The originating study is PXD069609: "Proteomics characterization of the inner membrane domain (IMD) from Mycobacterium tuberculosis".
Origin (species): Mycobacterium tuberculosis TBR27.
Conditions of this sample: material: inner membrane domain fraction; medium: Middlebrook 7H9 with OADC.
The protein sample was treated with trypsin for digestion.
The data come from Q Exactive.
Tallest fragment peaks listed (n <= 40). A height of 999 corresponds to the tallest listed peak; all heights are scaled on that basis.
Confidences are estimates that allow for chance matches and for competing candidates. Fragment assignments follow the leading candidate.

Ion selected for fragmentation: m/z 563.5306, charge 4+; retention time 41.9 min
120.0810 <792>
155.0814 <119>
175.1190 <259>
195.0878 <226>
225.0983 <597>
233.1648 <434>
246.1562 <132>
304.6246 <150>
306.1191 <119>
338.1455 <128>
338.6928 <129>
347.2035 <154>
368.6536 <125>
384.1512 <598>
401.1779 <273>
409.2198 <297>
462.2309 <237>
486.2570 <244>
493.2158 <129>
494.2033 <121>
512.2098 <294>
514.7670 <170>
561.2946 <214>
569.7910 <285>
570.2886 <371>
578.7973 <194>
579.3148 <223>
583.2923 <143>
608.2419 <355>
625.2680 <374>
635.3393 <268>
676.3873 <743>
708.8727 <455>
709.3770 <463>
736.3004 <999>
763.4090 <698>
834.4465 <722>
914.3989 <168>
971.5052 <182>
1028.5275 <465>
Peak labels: 120.0810 [F immonium], 155.0814 [int. PG], 175.1190 [y1], 195.0878 [int. GH], 225.0983 [b2], 246.1562 [y2], 304.6246 [b7 2+], 338.6928 [y6 2+], 368.6536 [b8 2+], 384.1512 [int. PGGGD], 409.2198 [y3], 486.2570 [y9 2+], 493.2158 [b6], 512.2098 [int. PGGGDQ], 514.7670 [y10 2+], 569.7910 [y11-H2O 2+], 570.2886 [y11-NH3 2+], 578.7973 [y11 2+], 608.2419 [b7], 635.3393 [y12 2+], 708.8727 [y13 2+], 709.3770 [y13 2+ isotope], 736.3004 [b8], 763.4090 [y7], 834.4465 [y8], 971.5052 [y9], 1028.5275 [y10]
Assignment: SHPGGGDQVFIQGHASPGIYAR
Estimated confidence: almost certain
Other possibilities: none close
Molecular formula: C99H147N31O30; Mass error: +0.1 ppm; Matched intensity: 74%; Cleavages seen: 15 of 21; Source protein: Pyruvate dehydrogenase E1 component (aceE, P9WIS9); Position in protein: 157-178; Neutral mass: 2250.093 Da